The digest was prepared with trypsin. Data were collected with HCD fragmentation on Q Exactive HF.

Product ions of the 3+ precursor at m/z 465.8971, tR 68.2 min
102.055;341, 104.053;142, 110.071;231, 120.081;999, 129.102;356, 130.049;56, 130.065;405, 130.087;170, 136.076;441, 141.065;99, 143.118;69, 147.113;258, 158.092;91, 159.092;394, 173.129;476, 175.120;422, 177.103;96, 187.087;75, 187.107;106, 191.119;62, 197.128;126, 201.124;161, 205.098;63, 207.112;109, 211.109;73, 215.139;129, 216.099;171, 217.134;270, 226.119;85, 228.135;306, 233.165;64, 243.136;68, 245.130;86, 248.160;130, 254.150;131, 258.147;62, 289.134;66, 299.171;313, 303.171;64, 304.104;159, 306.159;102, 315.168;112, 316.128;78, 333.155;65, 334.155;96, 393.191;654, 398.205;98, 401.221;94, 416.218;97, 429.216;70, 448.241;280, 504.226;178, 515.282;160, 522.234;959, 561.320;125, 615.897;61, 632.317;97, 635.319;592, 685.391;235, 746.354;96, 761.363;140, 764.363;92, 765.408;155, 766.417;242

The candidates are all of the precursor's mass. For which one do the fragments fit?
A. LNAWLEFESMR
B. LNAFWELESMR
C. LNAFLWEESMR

Candidate B, LNAFWELESMR. Ion types: b and y; matched: 6 for A, 10 for B and 6 for C.

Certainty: very strong, 99%
Ions assigned: imm. E (102.055); imm. M (104.053); imm. F (120.081); y1-NH3 (158.092); imm. W (159.092); y1 (175.120); b2-NH3 (211.109); internal EL-CO (215.139); b2 (228.135); internal EL (243.136); y2-NH3 (289.134); b3 (299.171); y2 (306.159); internal WE (316.128); internal NAF (333.155); internal FW (334.155); y3 (393.191); b4-NH3 (429.216); y4-H2O (504.226); y4 (522.234); b5 (632.317); y5 (635.319); y6-H2O (746.354); b6 (761.363); y6 (764.363)